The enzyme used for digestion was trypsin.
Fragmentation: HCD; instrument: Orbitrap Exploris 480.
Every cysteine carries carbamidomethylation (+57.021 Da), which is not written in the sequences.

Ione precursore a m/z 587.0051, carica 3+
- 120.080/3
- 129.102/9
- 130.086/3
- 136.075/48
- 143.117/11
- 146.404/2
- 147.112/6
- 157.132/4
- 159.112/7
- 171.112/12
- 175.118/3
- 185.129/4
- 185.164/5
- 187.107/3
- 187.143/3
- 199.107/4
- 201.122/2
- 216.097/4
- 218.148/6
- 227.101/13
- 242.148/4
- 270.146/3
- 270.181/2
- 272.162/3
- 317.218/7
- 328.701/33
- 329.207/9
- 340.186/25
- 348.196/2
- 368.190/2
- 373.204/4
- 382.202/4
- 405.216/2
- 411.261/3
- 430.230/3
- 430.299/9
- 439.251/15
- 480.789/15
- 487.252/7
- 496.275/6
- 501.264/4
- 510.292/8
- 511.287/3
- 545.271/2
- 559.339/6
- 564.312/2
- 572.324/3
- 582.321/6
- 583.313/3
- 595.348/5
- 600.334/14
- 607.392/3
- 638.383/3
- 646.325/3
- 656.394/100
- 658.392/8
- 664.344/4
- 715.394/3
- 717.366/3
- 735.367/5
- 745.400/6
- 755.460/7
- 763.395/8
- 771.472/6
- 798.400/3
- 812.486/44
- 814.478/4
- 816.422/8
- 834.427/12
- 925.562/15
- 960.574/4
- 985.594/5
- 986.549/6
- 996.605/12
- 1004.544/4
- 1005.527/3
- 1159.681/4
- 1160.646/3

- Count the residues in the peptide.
  17 residues in total.

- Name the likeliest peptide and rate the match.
  1) VATSQLYALGVPELVAK | 0.99

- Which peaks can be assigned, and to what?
  129.10 = y1-H2O; 130.09 = y1-NH3; 136.08 = Imm-Y; 143.12 = a2; 147.11 = y1; 157.13 = AL-CO internal; 159.11 = y3 2+; 171.11 = b2; 185.13 = AL internal; 199.11 = PE-CO internal; 201.12 = y2-NH3; 216.10 = SQ internal; 218.15 = y2; 227.10 = PE internal; 242.15 = QL internal; 270.18 = LGV internal; 272.16 = b3; 317.22 = y3; 328.70 = y6 2+; 340.19 = PEL internal; 430.23 = TSQL internal; 430.30 = y4; 439.25 = VPEL internal; 487.25 = b5; 510.29 = PELVA internal; 559.34 = y5; 582.32 = b6-H2O; 583.31 = b6-NH3; 600.33 = b6; 638.38 = y6-H2O; 656.39 = y6; 745.40 = b7-H2O; 755.46 = y7; 763.40 = b7; 812.49 = y8; 816.42 = b8-H2O; 834.43 = b8; 925.56 = y9; 996.61 = y10; 1004.54 = b10; 1159.68 = y11

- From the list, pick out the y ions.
  y1, y2, y3, y4, y5, y6, y7, y8, y9, y10 and y11.

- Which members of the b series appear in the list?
  b2, b3, b5, b6, b7, b8 and b10.

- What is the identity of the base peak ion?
  m/z 656.394 is labelled y6, which refers to the last 6 residues (PELVAK), charge 1+.